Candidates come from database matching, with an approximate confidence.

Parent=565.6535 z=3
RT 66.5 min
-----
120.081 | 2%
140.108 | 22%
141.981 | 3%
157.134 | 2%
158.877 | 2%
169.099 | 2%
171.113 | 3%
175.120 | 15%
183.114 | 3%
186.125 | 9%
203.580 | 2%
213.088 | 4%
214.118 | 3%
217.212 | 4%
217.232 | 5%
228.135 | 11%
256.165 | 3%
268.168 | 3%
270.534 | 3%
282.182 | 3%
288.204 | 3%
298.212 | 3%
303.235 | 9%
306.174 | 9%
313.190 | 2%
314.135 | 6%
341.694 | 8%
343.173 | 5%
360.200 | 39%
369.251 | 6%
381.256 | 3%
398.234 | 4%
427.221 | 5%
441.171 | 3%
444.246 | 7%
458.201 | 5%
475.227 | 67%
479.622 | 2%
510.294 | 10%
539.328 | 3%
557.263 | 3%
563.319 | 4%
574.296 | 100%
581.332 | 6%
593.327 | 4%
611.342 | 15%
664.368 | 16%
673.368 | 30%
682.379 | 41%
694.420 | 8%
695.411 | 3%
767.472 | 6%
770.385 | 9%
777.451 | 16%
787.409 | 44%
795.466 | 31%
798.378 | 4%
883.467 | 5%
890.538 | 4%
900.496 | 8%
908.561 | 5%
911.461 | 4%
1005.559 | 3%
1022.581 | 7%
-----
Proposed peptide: TPDLK(prop)ALLNVVDNAR
Chance of being right: 0.90
Mods: propionylation on K5; Chemical formula: C74H127N21O24; Monoisotopic mass: 1693.9363 Da; Explained intensity: 83%; Bonds covered: 11 of 14; Protein match: 5'-3' exonuclease PLD3 (PLD3, Q8IV08)
Ions assigned: 171.113 [a2+], 175.120 [y1+], 186.125 [internal-NV-CO], 213.088 [internal-PD], 214.118 [internal-NV], 228.135 [internal-LN], 256.165 [internal-K(prop)A], 298.212 [internal-LK(prop)], 306.174 [b5++], 313.190 [internal-NVV], 314.135 [b3+], 341.694 [b6++], 343.173 [y3-NH3+], 360.200 [y3+], 369.251 [internal-LK(prop)A], 398.234 [b7++], 427.221 [b4+], 458.201 [y4-NH3+], 475.227 [y4+], 510.294 [internal-PDLK(prop)], 574.296 [y5+], 581.332 [internal-PDLK(prop)A], 593.327 [b5-H2O+], 611.342 [b5+], 664.368 [b6-H2O+], 673.368 [y6+], 682.379 [b6+], 694.420 [internal-PDLK(prop)AL], 767.472 [a7+], 770.385 [y7-NH3+], 777.451 [b7-H2O+], 787.409 [y7+], 795.466 [b7+], 883.467 [y8-NH3+], 890.538 [b8-H2O+], 900.496 [y8+], 1005.559 [b9-NH3+]

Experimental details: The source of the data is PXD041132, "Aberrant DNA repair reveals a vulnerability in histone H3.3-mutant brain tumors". Sampled organism(s): Homo sapiens. Sample conditions: strain: U2OS; material: cells (histone gel bands from total extract). Cleavage enzyme: trypsin. Measured on Q Exactive HF (HCD).